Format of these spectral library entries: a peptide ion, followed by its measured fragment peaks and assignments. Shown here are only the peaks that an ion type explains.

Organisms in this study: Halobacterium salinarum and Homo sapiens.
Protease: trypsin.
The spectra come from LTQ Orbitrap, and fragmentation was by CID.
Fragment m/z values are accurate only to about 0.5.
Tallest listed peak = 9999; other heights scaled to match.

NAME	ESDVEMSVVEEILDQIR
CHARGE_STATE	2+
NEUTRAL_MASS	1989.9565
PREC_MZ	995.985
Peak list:
288.2 | 536 y(2)
416.2 | 2207 y(3)
514.2 | 499 y(4)-NH3
531.2 | 9530 y(4)
644.3 | 5195 y(5)
690.9 | 567 b(6)
757.4 | 2279 y(6)
849.3 | 534 a(8)
877.1 | 2242 b(8)
886.4 | 2303 y(7)
958.2 | 1149 b(9)-H2O
1015.5 | 3437 y(8)
1105.4 | 789 b(10)
1114.5 | 7016 y(9)
1213.5 | 1589 y(10)
1216.3 | 1373 b(11)-H2O
1234.2 | 1533 b(11)
1300.7 | 1760 y(11)
1347.2 | 4397 b(12)
1431.8 | 1557 y(12)
1442.6 | 502 b(13)-H2O
1460.3 | 8334 b(13)
1560.6 | 1130 y(13)
1575.5 | 2107 b(14)
1703.4 | 1456 b(15)
1798.8 | 1299 b(16)-H2O
1816.5 | 9999 b(16)
$$$$
Estimated confidence: almost certain

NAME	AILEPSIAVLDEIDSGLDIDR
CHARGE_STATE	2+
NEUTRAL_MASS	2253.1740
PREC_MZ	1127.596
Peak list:
403.2 | 1295 y(3)
518.2 | 3481 y(4)
631.2 | 832 y(5)
688.3 | 3437 y(6)
706.3 | 1213 b(7)-H2O
724.2 | 1944 b(7)
775.3 | 6523 y(7)
776.4 | 1219 y(7) isotope
795.3 | 1814 b(8)
876.3 | 1429 b(9)-H2O
890.3 | 8896 y(8)
891.4 | 1632 y(8) isotope
894.3 | 4028 b(9)
914.4 | 9877 y(17)(2+)
979.1 | 2433 y(18)(2+)
989.4 | 1544 b(10)-H2O
1003.5 | 3786 y(9)
1004.7 | 903 y(9) isotope
1007.4 | 3447 b(10)
1008.4 | 1104 b(10) isotope
1035.4 | 3286 y(19)(2+)
1104.4 | 850 b(11)-H2O
1247.5 | 9398 y(11)
1248.4 | 3535 y(11) isotope
1251.4 | 3039 b(12)
1252.3 | 1355 b(12) isotope
1360.5 | 9999 y(12)
1361.5 | 3659 y(12) isotope
1364.4 | 5346 b(13)
1365.5 | 2876 b(13) isotope
1459.5 | 3337 y(13)
1460.7 | 1136 y(13) isotope
1479.5 | 4685 b(14)
1480.5 | 1885 b(14) isotope
1530.7 | 6430 y(14)
1531.5 | 2922 y(14) isotope
1566.7 | 1824 b(15)
1736.6 | 2815 b(17)
1827.8 | 8251 y(17)
1851.9 | 1803 b(18)
1852.7 | 1095 b(18) isotope
1956.9 | 904 y(18)
1964.8 | 3711 b(19)
1965.9 | 1456 b(19) isotope
$$$$
Estimated confidence: almost certain

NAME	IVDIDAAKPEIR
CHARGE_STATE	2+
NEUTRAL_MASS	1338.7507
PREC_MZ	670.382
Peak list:
213.0 | 471 b(2)
288.2 | 6391 y(2)
328.1 | 1005 b(3)
400.1 | 637 y(3)-NH3
413.2 | 436 a(4)
496.1 | 489 y(4)-H2O
506.8 | 4301 y(9)(2+)
514.2 | 9999 y(4)
515.2 | 1900 y(4) isotope
556.2 | 886 b(5)
564.2 | 5463 y(10)(2+)
613.7 | 1457 y(11)(2+)
642.4 | 4353 y(5)
643.3 | 765 y(5) isotope
661.4 | 1935 parent-H2O(2+)
698.2 | 2536 b(7)
713.4 | 3859 y(6)
714.3 | 586 y(6) isotope
784.4 | 5209 y(7)
785.4 | 557 y(7) isotope
899.4 | 5810 y(8)
900.4 | 1473 y(8) isotope
1052.4 | 4592 b(10)
1053.4 | 2057 b(10) isotope
1127.5 | 1710 y(10)
1128.5 | 537 y(10) isotope
$$$$
Estimated confidence: almost certain

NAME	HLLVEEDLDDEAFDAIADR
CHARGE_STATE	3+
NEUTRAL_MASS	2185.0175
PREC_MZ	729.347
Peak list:
290.0 | 1874 y(2)
343.1 | 415 y(3)-H2O
361.1 | 3767 y(3)
474.2 | 2241 y(4)
545.2 | 974 y(5)
654.7 | 1468 b(11)(2+)
660.3 | 2571 y(6)
690.2 | 4033 b(12)(2+)
763.8 | 2235 b(13)(2+)
807.3 | 2585 y(7)
808.1 | 476 y(7) isotope
821.2 | 1095 b(14)(2+)
856.7 | 5615 b(15)(2+)
878.3 | 1434 y(8)
904.3 | 1333 b(16)-H2O(2+)
913.3 | 9999 b(16)(2+)
948.8 | 8090 b(17)(2+)
949.4 | 1096 b(8)
1006.3 | 2510 b(18)(2+)
$$$$
Estimated confidence: almost certain